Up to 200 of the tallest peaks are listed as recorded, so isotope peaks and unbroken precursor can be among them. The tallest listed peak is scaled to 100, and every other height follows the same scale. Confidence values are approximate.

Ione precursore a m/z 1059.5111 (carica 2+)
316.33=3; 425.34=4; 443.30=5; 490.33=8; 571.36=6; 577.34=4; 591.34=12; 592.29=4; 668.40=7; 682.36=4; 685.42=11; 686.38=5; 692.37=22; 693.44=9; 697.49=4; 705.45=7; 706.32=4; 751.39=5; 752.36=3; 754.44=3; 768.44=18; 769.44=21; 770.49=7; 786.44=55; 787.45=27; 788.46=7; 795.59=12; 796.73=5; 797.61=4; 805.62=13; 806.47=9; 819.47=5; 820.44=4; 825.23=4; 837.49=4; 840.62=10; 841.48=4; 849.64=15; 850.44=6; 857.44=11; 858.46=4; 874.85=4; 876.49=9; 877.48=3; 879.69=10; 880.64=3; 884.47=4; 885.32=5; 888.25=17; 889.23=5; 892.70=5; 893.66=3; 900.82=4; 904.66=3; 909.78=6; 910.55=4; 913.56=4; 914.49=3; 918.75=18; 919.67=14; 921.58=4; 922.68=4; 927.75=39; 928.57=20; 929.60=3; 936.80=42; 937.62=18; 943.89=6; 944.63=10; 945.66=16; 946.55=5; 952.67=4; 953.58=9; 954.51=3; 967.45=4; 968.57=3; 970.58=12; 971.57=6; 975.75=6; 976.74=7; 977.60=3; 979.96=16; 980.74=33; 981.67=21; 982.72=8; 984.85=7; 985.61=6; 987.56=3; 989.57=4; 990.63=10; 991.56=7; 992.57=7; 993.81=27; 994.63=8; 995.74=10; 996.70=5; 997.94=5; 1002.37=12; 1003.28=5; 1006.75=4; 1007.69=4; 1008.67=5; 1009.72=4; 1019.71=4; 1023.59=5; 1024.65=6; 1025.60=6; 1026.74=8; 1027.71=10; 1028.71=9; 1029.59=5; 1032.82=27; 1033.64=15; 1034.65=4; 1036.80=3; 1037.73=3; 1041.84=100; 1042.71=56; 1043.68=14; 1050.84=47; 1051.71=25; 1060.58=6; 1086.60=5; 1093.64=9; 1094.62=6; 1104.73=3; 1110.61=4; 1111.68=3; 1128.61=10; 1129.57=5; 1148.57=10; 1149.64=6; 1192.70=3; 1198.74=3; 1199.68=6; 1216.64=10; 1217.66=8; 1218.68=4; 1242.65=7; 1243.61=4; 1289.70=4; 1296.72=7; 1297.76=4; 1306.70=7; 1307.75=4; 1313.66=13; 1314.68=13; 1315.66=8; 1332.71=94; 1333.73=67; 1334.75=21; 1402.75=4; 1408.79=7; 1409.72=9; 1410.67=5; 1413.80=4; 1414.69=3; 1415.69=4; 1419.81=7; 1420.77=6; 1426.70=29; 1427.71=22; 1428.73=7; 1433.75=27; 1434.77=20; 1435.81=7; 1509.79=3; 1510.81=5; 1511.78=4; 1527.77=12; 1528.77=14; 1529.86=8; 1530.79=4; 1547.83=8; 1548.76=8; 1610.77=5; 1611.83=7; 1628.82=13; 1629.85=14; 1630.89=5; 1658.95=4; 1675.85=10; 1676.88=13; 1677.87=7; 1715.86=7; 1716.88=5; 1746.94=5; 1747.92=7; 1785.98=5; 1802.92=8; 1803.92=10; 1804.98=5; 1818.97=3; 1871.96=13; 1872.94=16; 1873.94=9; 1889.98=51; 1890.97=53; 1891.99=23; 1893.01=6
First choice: AAASAAQNTPSGTNALTTSSSPL - near certain, 99%
Modified residues: none; Error: -7.6 ppm; Matched intensity: 43%; Bonds covered: 15 of 22; Source protein: CUGBP Elav-like family member 1 (CELF1, Q92879); Position in protein: 269-291; Stretches of unproven order: A1-A5, P10-S11, G12-T13, P22-L23
Annotation:
316.33 y3
425.34 b6-H2O
443.30 b6
490.33 y5
571.36 b7
591.34 y6
592.29 y6 M+1
668.40 b8-NH3
685.42 b8
686.38 b8 M+1
692.37 y7
693.44 y7 M+1
768.44 b9-H2O
769.44 b9-NH3
770.49 b9-NH3 M+1
786.44 b9
876.49 y9
877.48 y9 M+1
970.58 b11
971.57 b11 M+1
990.63 y10
991.56 y10 M+1
1050.84 prec-H2O^2
1110.61 b13-H2O
1128.61 b13
1129.57 b13 M+1
1148.57 y12
1149.64 y12 M+1
1242.65 b14
1243.61 b14 M+1
1296.72 b15-NH3
1297.76 b15-NH3 M+1
1313.66 b15
1314.68 y14-H2O
1332.71 y14
1333.73 y14 M+1
1408.79 b16-H2O
1409.72 b16-NH3
1410.67 b16-NH3 M+1
1426.70 b16
1427.71 b16 M+1
1433.75 y15
1434.77 y15 M+1
1509.79 b17-H2O
1510.81 b17-NH3
1511.78 b17-NH3 M+1
1527.77 b17
1528.77 b17 M+1
1547.83 y16
1548.76 y16 M+1
1610.77 b18-H2O
1611.83 b18-NH3
1628.82 b18
1629.85 b18 M+1
1675.85 y17
1676.88 y17 M+1
1715.86 b19
1716.88 b19 M+1
1746.94 y18
1747.92 y18 M+1
1802.92 b20
1803.92 b20 M+1
1871.96 b21-H2O
1889.98 b21
1890.97 b21 M+1

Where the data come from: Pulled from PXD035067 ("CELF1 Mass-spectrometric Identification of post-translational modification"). Sample from Homo sapiens. For digestion, chymotrypsin was used. Spectra were acquired by CID fragmentation; the instrument was Orbitrap Fusion Lumos. Fragment masses are of low resolution, good to about 0.5 m/z.